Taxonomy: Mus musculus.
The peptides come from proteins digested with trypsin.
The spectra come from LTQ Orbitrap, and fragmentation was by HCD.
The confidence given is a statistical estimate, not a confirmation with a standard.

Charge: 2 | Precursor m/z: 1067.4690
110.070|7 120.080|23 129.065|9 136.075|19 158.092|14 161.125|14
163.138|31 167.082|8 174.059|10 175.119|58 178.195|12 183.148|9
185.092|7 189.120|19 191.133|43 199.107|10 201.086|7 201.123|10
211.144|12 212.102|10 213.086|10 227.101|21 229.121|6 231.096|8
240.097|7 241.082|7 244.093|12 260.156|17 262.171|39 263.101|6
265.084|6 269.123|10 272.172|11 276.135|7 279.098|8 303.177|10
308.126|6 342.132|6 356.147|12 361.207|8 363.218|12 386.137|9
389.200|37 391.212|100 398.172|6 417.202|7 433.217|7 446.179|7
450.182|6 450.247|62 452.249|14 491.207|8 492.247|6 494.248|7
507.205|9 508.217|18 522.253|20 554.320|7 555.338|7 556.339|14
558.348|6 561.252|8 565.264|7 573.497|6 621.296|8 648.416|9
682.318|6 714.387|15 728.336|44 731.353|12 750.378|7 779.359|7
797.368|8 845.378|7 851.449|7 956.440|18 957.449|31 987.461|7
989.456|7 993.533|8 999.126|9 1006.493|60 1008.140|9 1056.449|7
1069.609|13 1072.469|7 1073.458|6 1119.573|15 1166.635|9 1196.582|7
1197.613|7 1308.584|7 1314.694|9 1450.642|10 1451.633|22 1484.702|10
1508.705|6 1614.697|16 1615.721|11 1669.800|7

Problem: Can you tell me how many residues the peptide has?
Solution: Residues: 18.

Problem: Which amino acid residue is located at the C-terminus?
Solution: Arginine, i.e. R.

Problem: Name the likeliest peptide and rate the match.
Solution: (+32.06)-SAAEMYGSSFDLDYDFQR - very likely

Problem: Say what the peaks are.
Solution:
391.212  b4+
450.247  y3+
175.119  y1+
728.336  y5+
191.133  b2+
262.171  b3+
163.138  a2+
120.080  imm. F
522.253  b5+
136.075  imm. Y
956.440  y7+
158.092  y1-NH3+
363.218  a4+
303.177  y2+
507.205  int(DLDY)
433.217  y3-NH3+
308.126  int(YGS)

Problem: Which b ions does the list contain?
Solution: b2, b3, b4 and b5.

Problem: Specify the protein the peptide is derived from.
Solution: Isoform C1 of Heterogeneous nuclear ribonucleoproteins C1/C2 (Hnrnpc, Q9Z204-2), residues 100 to 117.

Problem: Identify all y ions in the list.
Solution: y1, y2, y3, y5 and y7.

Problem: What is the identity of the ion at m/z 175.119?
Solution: m/z 175.119 is labelled y1+, which refers to the last residue (R), charge 1+.